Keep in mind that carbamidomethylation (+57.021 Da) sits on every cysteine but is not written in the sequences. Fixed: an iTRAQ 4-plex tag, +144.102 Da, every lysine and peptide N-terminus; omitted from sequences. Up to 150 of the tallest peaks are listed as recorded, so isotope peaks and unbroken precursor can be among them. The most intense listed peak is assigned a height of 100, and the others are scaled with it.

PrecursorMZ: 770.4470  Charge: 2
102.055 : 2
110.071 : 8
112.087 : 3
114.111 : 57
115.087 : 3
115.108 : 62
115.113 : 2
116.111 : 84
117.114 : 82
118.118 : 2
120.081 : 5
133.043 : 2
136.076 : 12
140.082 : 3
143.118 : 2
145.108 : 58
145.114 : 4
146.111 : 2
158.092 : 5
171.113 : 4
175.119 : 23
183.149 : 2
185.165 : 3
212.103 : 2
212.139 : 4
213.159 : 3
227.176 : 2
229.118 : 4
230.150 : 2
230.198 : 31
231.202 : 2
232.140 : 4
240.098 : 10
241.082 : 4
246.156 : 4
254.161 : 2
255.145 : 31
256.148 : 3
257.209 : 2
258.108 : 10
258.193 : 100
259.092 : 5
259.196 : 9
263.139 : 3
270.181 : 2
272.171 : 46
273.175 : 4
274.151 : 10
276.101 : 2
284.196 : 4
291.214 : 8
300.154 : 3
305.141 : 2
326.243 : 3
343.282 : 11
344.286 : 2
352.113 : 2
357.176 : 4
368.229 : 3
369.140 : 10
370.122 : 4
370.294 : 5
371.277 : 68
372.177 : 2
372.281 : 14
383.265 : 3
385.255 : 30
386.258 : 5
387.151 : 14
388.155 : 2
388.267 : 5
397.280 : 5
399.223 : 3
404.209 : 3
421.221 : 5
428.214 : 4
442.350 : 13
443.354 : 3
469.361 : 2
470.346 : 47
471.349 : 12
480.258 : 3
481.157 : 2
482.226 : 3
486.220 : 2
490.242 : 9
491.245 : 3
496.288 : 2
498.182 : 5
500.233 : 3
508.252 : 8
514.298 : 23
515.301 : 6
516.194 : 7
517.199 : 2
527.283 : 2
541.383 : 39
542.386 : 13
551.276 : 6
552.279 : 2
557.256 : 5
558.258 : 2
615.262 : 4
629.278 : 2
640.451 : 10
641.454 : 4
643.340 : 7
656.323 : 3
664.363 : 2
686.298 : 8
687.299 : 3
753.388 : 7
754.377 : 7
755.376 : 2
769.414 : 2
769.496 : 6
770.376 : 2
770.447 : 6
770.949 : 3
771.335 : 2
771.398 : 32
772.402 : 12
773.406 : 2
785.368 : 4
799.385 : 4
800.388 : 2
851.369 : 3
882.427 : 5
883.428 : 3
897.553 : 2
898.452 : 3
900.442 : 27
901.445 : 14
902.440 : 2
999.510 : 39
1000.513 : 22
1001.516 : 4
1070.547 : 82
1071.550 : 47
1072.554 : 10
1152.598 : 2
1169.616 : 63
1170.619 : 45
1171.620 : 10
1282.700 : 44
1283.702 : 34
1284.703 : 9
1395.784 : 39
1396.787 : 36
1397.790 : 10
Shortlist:
1) LIVAVEQEEIPR (very high)
PTMs: only the fixed ones; Chemical formula: C66[13C]3H118N17[15N]O21; Monoisotopic mass: 1538.8790 Da; Precursor error: +0.3 ppm; From protein: L-2-hydroxyglutarate dehydrogenase, mitochondrial (L2hgdh, Q91YP0); Protein positions: 138-149; Taxon: Mus musculus; Order not fixed by the main ion series: E6-Q7
Assigned peaks: [(102.055, "immonium E"), (112.087, "immonium R-NH3"), (114.111, "reporter ion"), (115.108, "reporter ion"), (115.113, "reporter ion"), (116.111, "reporter ion"), (117.114, "reporter ion"), (118.118, "reporter ion M+1"), (143.118, "int VA-CO"), (145.108, "tag ion"), (146.111, "tag ion M+1"), (158.092, "y1-NH3+"), (171.113, "int VA"), (175.119, "y1+"), (185.165, "int IV-CO"), (213.159, "int IV"), (229.118, "int VE"), (230.198, "a1+"), (231.202, "a1+ M+1"), (240.098, "int EQ-H2O"), (241.082, "int EE-H2O"), (254.161, "y2-H2O+"), (255.145, "y2-NH3+"), (256.148, "y2-NH3+ M+1"), (258.108, "int EQ"), (258.193, "b1+"), (259.092, "int EE"), (259.196, "b1+ M+1"), (270.181, "int VAV"), (272.171, "y2+"), (273.175, "y2+ M+1"), (284.196, "int IVA"), (300.154, "int AVE"), (343.282, "a2+"), (344.286, "a2+ M+1"), (357.176, "int VEQ"), (368.229, "y3-NH3+"), (369.140, "int EQE-H2O"), (371.277, "b2+"), (372.177, "int EEI"), (372.281, "b2+ M+1"), (383.265, "int IVAV"), (385.255, "y3+"), (386.258, "y3+ M+1"), (387.151, "int EQE"), (388.155, "int EQE M+1"), (399.223, "int VAVE"), (428.214, "int AVEQ"), (442.350, "a3+"), (443.354, "a3+ M+1"), (470.346, "b3+"), (471.349, "b3+ M+1"), (486.220, "int VEQE"), (496.288, "y4-H2O+"), (500.233, "int QEEI"), (514.298, "y4+"), (515.301, "y4+ M+1"), (516.194, "int EQEE"), (517.199, "int EQEE M+1"), (541.383, "b4+"), (542.386, "b4+ M+1"), (640.451, "b5+"), (641.454, "b5+ M+1"), (643.340, "y5+"), (753.388, "y6-H2O+"), (754.377, "y6-NH3+"), (755.376, "y6-NH3+ M+1"), (770.447, "p++"), (770.949, "p++ M+1"), (882.427, "y7-H2O+"), (883.428, "y7-H2O+ M+1"), (897.553, "b7+"), (900.442, "y7+"), (901.445, "y7+ M+1"), (999.510, "y8+"), (1000.513, "y8+ M+1"), (1001.516, "y8+ M+2"), (1070.547, "y9+"), (1071.550, "y9+ M+1"), (1072.554, "y9+ M+2"), (1152.598, "y10-NH3+"), (1169.616, "y10+"), (1170.619, "y10+ M+1"), (1171.620, "y10+ M+2"), (1282.700, "y11+"), (1283.702, "y11+ M+1"), (1284.703, "y11+ M+2")]

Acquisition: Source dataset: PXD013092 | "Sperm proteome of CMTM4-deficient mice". Species of origin: Mus musculus. Digestion was done with trypsin. Data acquired on Q Exactive.